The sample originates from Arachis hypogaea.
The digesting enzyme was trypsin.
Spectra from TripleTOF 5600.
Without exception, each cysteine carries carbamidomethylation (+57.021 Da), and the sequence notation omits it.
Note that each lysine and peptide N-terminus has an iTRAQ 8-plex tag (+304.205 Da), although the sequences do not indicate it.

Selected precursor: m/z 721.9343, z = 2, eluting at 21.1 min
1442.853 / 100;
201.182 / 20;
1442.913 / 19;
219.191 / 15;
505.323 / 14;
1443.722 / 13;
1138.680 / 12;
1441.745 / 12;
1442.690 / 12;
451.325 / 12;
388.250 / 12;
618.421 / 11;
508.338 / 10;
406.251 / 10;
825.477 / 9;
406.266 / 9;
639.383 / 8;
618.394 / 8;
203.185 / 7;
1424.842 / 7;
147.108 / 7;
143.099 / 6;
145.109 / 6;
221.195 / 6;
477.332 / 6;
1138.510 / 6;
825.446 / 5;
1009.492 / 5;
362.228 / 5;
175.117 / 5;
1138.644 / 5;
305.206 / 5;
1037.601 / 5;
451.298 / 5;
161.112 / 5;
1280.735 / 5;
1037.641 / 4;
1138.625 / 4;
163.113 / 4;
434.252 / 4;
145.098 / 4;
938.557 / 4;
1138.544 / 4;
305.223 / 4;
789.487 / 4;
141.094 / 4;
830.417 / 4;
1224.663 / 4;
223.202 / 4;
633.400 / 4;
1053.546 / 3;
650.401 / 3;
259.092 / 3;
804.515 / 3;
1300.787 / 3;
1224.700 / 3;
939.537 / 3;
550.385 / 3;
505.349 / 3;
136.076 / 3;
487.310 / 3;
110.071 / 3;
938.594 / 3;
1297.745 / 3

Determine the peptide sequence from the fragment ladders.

The neutral mass is 1441.854 Da for the 2+ precursor at m/z 721.9343.

Here is the y series, read from the C-terminus and starting from water plus a proton (19.018):
y1 451.325: +432.307 = K(+304.21)
y2 508.338: +57.013 = G
y3 639.383: +131.045 = M
y4 825.446: +186.063 = W
y6 1037.601: +212.155 = perhaps L/I + V (order unknown)
From the last y ion to the intact peptide (MH+): 405.26 = T with the terminal +304.21

Start at 1.007 (a proton) and follow the b series from the N-terminus:
b1 406.266: +405.259 = T with the terminal +304.21
b2 505.323: +99.057 = V
b3 618.421: +113.098 = L/I

Matched peptide: TVIWMGK. Calculated mass: 1441.858 Da. Note that the steps do not separate L from I.

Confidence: almost certain, 99%
Assignments: b2 at 505.323, y1 at 451.325, b3 at 618.421, y2 at 508.338, b1 at 406.266, y3 at 639.383, a2 at 477.332, y4 at 825.446, y6 at 1037.601, y5 at 938.557, b2-18 at 487.310